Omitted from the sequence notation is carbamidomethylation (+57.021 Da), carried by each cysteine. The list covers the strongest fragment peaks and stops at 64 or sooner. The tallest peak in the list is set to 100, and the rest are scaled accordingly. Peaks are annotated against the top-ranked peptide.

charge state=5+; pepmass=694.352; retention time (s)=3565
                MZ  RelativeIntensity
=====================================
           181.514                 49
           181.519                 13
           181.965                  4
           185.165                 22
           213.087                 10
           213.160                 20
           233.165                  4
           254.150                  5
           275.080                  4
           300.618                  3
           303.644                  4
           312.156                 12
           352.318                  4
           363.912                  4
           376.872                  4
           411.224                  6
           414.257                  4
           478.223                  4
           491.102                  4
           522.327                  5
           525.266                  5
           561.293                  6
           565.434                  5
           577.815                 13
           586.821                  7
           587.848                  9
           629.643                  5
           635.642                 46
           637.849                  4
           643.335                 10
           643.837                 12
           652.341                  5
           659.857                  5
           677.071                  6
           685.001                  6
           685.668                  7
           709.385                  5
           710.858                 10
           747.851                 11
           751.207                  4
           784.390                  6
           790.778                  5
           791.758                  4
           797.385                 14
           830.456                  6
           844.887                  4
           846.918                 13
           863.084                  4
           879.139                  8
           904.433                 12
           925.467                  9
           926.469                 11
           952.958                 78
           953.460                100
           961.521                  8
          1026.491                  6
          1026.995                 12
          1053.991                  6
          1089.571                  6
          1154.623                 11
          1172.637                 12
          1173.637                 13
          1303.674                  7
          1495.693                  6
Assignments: a2 (185.165), PD internal (213.087), b2 (213.160), NC internal (275.080), PDV internal (312.156), PDVV internal (411.224), PDVVN internal (525.266), b12-H2O(2+) (577.815), b12(2+) (586.821), y16(3+) (635.642), b13-H2O(2+) (643.335), b13-H2O(2+)+i (643.837), b13(2+) (652.341), y12(2+) (747.851), y13(2+) (797.385), y14(2+) (846.918), y15(2+) (904.433), y16(2+) (952.958), y16(2+)+i (953.460), y8 (961.521), y17(2+) (1026.491), y17(2+)+i (1026.995), y9 (1089.571), b12-H2O (1154.623), b12 (1172.637), b12+i (1173.637), b13 (1303.674)
Match: VIAAMTVGKDVSMLFPDVVNCMQTDDLELKK 90%
Modifications: only the fixed ones; Formula: C150H251N37O48S4; Calculated mass: 3466.7220 Da; Intensity explained: 66%; From protein: Beta-adaptin appendage C-terminal subdomain domain-containing protein (CHLRE_11g478156v5, A0A2K3D8H2); Precursor neutral mass: 3466.724 Da; Residues whose order the peaks leave open: V1-I2, A3-S12, N20-M22, T24-K31

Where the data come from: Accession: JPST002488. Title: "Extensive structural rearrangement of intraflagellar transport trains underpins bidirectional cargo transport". Biological source: Chlamydomonas reinhardtii. Sample conditions: strain: CC-4422 (dhc1b-3, mt+); genotype: dhc1b-3 temperature-sensitive dynein-2 heavy chain mutant; material: cilia; treatment: 34 °C for 10 hours, in situ DSSO cross-linking; medium: Tris-acetate-phosphate (TAP); extract: DSSO cross-linked peptides, size exclusion chromatography fraction; fraction: SEC B2. Proteolysis: trypsin. Mass spectrometer: Orbitrap Eclipse.